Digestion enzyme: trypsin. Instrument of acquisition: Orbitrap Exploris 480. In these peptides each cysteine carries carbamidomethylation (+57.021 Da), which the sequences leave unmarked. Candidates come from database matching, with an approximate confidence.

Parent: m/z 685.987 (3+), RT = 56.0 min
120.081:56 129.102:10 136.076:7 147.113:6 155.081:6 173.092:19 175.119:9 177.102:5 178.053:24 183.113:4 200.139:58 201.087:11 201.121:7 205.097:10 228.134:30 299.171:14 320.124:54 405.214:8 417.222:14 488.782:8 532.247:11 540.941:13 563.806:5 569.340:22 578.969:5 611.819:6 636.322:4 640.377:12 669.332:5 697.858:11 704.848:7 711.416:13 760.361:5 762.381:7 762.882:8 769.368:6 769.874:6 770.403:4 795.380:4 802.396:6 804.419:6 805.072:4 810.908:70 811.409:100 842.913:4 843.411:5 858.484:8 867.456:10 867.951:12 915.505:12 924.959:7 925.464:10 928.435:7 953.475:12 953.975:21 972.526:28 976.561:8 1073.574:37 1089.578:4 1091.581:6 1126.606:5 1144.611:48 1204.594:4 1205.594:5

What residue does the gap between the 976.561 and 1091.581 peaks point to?
They sit 115.020 apart, and that matches asparagine (N) with deamidation (residue mass 115.027).

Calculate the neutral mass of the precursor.
2054.939 Da, calculated as (m/z − 1.00728) × 3.

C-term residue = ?
Lysine, symbol K.

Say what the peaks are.
120.08 (imm. F) | 129.10 (y1-H2O) | 147.11 (y1) | 173.09 (a2) | 201.09 (b2) | 488.78 (y8++) | 611.82 (y10++) | 669.33 (y11++) | 704.85 (y12++) | 760.36 (y13-H2O++) | 769.37 (y13++) | 769.87 (y13++ iso1) | 842.91 (y14++) | 843.41 (y14++ iso1) | 928.44 (y16++) | 976.56 (y8) | 1073.57 (y9-H2O) | 1091.58 (y9) | 1205.59 (y10-NH3)

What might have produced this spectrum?
AEGNFEADMN[+0.9840]NRPLTFTK
Match probability: 95%

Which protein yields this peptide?
C-type lectin domain-containing protein (A0A8C4DMR5), residues 202 to 219 (not unique: other genes encoding it, 4).

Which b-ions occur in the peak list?
b2.

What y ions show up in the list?
y1, y8, y9, y10, y11, y12, y13, y14 and y16.